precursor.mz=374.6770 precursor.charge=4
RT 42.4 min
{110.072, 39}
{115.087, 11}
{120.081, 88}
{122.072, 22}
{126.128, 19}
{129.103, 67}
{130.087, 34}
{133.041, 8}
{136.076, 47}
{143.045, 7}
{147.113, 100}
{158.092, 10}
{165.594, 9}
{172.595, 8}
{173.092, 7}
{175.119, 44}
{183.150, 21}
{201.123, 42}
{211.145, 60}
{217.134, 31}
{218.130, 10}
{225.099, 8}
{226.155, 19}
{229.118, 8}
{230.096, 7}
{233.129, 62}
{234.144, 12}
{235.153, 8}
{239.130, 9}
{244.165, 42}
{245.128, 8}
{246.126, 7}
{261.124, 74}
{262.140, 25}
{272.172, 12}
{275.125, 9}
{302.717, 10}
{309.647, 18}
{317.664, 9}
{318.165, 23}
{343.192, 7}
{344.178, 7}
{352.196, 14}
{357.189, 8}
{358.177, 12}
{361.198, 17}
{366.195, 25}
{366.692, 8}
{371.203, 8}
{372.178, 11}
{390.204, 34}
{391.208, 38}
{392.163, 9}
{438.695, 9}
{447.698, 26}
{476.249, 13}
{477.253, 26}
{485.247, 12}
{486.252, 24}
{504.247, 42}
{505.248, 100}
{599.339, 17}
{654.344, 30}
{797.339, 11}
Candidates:
1. PYPFPPC[Carbamidomethyl]EHHSK - near certain
Monoisotopic mass: 1494.6714 Da | Precursor error: +5.0 ppm | Explained intensity: 51% | Cleavages seen: 8 of 11 | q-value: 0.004 | Protein: Cathepsin B-like cysteine proteinase 6 (cpr-6, P43510) | Position in protein: 205-216
Ions assigned:
110.072  Imm-H
120.081  Imm-F
129.103  y1-H2O
130.087  y1-NH3
136.076  Imm-Y
147.113  y1
217.134  internal-PF-CO
225.099  internal-HS
233.129  a2
234.144  y2
245.128  internal-PF
246.126  y4-NH3++
261.124  b2
275.125  internal-HH
309.647  y10++++
358.177  b3
371.203  y3
438.695  y7-H2O++
447.698  y7++
477.253  a4
505.248  b4
797.339  y6

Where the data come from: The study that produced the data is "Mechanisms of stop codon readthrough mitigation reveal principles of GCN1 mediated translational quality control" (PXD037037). Species in the dataset: Caenorhabditis elegans and Homo sapiens. Protein cleavage by trypsin. For these measurements the instrument was Q Exactive HF and fragmentation was done by HCD.